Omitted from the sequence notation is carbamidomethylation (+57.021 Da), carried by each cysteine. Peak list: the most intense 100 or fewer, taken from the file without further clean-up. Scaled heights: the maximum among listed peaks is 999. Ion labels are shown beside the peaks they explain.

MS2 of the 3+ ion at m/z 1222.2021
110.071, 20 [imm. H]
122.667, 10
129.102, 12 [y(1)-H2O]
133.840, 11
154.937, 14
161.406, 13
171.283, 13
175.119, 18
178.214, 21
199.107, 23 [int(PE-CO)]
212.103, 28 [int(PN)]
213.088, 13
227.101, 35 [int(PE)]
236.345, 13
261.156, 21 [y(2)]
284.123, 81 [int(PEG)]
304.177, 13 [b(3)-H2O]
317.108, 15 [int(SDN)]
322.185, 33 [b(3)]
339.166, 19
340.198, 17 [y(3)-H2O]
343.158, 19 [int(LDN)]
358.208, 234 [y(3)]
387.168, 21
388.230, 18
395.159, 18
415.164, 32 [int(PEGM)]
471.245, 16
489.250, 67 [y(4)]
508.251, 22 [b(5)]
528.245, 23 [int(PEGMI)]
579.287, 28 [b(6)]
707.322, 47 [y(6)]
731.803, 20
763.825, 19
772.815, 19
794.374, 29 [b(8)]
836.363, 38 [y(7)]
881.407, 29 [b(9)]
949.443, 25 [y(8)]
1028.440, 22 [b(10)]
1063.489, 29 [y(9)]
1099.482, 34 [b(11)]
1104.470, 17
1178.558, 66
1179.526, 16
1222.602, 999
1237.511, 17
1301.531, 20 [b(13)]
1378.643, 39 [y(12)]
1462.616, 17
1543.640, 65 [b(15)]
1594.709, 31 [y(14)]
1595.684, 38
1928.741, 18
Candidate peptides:
1. ALHGEATNSM[Oxidation]ASDNQPEGMISESLDNLESMMPNK | 99%
Modifications: oxidation on M10; Molecular formula: C147H238N42O59S4; Monoisotopic mass: 3663.5797 Da; Order not fixed by the main ion series: A1-H3, G4-E5, T7-N8, S12-D13, N14-Q15, P16-I20, S21-E22, S23-D25, S29-M30, N33-K34

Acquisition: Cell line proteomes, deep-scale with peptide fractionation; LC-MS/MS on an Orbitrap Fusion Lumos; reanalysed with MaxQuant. The digestion used trypsin. MS/MS acquired on Orbitrap Fusion Lumos.